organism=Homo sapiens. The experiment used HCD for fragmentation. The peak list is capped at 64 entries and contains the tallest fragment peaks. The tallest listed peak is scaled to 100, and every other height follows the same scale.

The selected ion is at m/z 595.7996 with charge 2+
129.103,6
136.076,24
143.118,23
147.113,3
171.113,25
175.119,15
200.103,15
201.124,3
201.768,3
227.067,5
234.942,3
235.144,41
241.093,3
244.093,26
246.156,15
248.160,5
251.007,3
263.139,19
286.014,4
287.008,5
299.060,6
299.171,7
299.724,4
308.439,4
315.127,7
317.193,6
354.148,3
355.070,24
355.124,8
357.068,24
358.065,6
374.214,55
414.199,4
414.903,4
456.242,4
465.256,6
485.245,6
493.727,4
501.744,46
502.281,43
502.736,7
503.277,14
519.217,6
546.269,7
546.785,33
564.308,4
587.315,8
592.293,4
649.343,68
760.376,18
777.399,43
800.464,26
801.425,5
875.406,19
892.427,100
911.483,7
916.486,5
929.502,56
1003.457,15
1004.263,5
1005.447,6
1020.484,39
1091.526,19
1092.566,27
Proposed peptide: VAQDQFQGAAR
Match probability: 99%
Modifications: none; Calculated mass: 1189.5840 Da; Precursor mass error: +0.6 ppm; Share of listed intensity explained: 55%; Species: Homo sapiens; Observed mass: 1189.585 Da
Labelled peaks: a2 = 143.118 | b2 = 171.113 | y1 = 175.119 | int(AQ) = 200.103 | int(QD) = 244.093 | y2 = 246.156 | b3 = 299.171 | int(AQD) = 315.127 | y3 = 317.193 | y4 = 374.214 | b4 = 414.199 | y5-NH3 = 485.245 | y9-H2O++ = 501.744 | int(QDQF) = 519.217 | y10++ = 546.269 | y6 = 649.343 | y7-NH3 = 760.376 | y7 = 777.399 | y8-NH3 = 875.406 | y8 = 892.427 | y9-NH3 = 1003.457 | y9 = 1020.484 | y10 = 1091.526